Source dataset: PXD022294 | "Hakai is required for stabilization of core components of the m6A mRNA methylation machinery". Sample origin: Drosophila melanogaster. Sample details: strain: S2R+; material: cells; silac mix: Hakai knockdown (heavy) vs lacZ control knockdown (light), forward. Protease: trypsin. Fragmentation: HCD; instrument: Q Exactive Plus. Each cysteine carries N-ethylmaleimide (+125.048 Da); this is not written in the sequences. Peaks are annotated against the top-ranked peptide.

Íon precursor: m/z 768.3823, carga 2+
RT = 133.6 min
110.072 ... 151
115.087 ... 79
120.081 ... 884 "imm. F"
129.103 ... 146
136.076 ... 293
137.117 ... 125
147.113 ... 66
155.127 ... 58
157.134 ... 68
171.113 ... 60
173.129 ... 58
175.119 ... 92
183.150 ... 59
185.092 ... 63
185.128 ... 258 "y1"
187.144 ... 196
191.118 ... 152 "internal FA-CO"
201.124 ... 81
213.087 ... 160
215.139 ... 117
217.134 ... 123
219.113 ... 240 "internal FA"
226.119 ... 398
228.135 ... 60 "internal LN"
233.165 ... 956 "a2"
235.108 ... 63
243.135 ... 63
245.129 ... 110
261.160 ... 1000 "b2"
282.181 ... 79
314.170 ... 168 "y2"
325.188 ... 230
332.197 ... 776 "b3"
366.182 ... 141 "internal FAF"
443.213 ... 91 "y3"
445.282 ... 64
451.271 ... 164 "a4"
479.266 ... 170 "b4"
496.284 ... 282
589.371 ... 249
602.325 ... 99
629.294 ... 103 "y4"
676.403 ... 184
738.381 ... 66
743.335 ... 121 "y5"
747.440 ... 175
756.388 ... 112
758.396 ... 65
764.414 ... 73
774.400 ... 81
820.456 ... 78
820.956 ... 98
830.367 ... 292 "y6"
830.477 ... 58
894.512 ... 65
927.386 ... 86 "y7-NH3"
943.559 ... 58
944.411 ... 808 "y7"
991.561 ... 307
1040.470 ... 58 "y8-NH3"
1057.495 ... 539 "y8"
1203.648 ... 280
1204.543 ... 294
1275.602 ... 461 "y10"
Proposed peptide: LFAFLNSNWEER[Label:13C(6)15N(4)]
Estimated confidence: 0.99
Modifications: a heavy SILAC label on R12
Monoisotopic mass: 1534.7444 Da
Error: +3.7 ppm
Explained intensity: 57%
Source protein: LD02979p (RanBP3, Q9VCI7)
Position in protein: 258-269
Species: Drosophila melanogaster
Precursor neutral mass: 1534.750 Da